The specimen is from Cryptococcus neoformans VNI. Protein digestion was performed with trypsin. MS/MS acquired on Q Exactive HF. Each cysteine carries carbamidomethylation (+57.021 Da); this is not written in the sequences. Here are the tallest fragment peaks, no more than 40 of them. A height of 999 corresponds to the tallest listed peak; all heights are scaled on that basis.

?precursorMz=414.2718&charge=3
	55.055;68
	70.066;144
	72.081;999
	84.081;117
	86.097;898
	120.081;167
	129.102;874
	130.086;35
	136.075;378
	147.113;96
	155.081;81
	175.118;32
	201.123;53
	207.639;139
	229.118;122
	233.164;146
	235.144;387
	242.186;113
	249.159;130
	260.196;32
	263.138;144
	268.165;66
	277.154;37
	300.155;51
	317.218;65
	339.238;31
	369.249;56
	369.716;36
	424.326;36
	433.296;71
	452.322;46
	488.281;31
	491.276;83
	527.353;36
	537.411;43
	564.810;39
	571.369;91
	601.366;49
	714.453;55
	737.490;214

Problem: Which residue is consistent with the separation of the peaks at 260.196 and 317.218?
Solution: The match is glycine (G): gap 57.022, residue mass 57.021.

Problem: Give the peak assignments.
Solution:
ion	m/z
y1	147.113
y2	260.196
y3	317.218
y4++	207.639
y5	527.353
y7	737.490
y7++	369.249
y8++	433.296
y10++	571.369
b2	263.138
b5	601.366
b6	714.453
y1-H2O	129.102
y1-NH3	130.086
y2-H2O	242.186
a2	235.144
internal-PG	155.081
internal-YI-CO	249.159
internal-LPG	268.165
internal-YI	277.154
internal-IKP	339.238
internal-IKPL	452.322
immonium P	70.066
immonium V	72.081
immonium K-NH3	84.081
immonium L/I	86.097
immonium Y	136.075

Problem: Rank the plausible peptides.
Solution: VYIKPLLPGIK 0.99

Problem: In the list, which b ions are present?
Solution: b2, b5 and b6.

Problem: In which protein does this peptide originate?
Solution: Bifunctional purine biosynthetic protein ADE5,7 (ADE57, J9VYP5), residues 679 to 689.

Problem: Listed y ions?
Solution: y1, y2, y3, y4, y5, y7, y8 and y10.